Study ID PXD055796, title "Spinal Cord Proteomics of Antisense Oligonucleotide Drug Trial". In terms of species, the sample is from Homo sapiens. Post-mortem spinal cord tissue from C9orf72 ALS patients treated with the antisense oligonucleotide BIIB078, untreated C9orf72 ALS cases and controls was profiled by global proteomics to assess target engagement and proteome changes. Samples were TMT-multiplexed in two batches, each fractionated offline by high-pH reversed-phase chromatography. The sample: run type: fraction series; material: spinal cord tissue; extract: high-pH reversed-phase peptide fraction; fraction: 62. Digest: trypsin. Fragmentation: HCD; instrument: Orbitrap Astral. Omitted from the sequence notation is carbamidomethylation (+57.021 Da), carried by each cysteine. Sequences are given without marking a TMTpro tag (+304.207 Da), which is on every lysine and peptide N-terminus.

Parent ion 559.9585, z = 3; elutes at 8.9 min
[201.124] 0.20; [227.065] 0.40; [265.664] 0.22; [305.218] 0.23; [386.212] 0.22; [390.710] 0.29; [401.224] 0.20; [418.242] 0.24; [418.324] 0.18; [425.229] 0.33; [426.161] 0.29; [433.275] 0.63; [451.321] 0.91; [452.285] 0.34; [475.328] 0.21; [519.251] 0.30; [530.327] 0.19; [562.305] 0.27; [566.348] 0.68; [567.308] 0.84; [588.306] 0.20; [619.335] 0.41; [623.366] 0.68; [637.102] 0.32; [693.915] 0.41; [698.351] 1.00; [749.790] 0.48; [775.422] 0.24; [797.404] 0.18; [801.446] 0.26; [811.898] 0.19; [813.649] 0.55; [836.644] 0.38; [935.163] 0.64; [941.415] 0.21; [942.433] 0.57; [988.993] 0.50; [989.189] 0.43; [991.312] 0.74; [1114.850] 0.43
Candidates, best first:
* FDMEDLGDK, almost certain, 99%
Formula: C61[13C]14H118N12[15N]4O24S | Calculated monoisotopic mass: 1676.8577 Da | Bonds covered: 7 of 8 | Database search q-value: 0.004 | Observed mass: 1676.854 Da | Cleavage: one end was not made by the enzyme | Stretches of unproven order: E4-D5
Fragment matches: {"698.351": "b3", "451.321": "y1", "567.308": "b2", "623.366": "y3", "566.348": "y2", "942.433": "b5", "452.285": "b1"}